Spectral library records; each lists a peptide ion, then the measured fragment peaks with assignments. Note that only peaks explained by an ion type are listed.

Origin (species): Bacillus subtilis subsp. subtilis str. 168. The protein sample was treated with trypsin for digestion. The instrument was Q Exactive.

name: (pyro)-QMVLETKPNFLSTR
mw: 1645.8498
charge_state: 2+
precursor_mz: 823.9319
MZ: [175.119, 185.165, 213.160, 230.150, 243.135, 327.203, 342.148, 363.195, 427.236, 455.232, 476.287, 481.776, 584.273, 834.448, 962.544, 1063.591, 1192.634]
intensity: [10, 12, 8, 14, 15, 16, 29, 5, 11, 18, 4, 4, 5, 100, 12, 27, 15]
ion: ["y1", "internal VL-CO", "internal VL", "internal TK", "internal LE", "internal TKP", "b3", "y3", "a4", "b4", "y4", "y8++", "b5", "y7", "y8", "y9", "y10"]
Match confidence: high, 99%

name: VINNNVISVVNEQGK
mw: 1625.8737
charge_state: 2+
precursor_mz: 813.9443
MZ: [185.165, 204.134, 213.161, 229.093, 332.191, 343.134, 442.203, 538.262, 555.283, 575.278, 674.350, 860.446, 973.526]
intensity: [57, 28, 17, 37, 14, 17, 16, 13, 23, 25, 22, 71, 100]
ion: ["a2", "y2", "b2", "internal NN", "y3", "internal NNN", "internal NNNV", "b5-NH3", "b5", "y5", "y6", "y8", "y9"]
Match confidence: high, 99%

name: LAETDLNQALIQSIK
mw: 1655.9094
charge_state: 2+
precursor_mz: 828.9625
MZ: [130.088, 147.113, 157.134, 185.129, 201.088, 229.120, 260.197, 302.135, 314.172, 328.112, 346.127, 347.229, 457.279, 475.287, 512.233, 530.243, 588.371, 701.450, 772.490, 900.542, 1014.594, 1127.663, 1242.709, 1343.756]
intensity: [8, 43, 68, 100, 22, 10, 11, 9, 23, 13, 8, 38, 15, 43, 9, 11, 33, 16, 38, 20, 59, 23, 19, 22]
ion: ["y1-NH3", "y1", "a2", "b2", "internal AE", "internal DL", "y2", "internal AET", "b3", "internal ETD-H2O", "internal ETD", "y3", "y4-H2O", "y4", "b5-H2O", "b5", "y5", "y6", "y7", "y8", "y9", "y10", "y11", "y12"]
Match confidence: high, 99%

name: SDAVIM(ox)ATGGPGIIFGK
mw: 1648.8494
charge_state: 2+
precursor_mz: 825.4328
MZ: [129.103, 147.113, 203.067, 204.135, 261.128, 274.104, 345.176, 351.201, 373.171, 464.286, 845.490, 946.541, 1017.584, 1277.692]
intensity: [15, 16, 23, 23, 9, 100, 22, 31, 54, 29, 35, 9, 19, 22]
ion: ["y1-H2O", "y1", "b2", "y2", "internal IM(ox)", "b3", "a4", "y3", "b4", "y4", "y9", "y10", "y11", "y13"]
Match confidence: high, 99%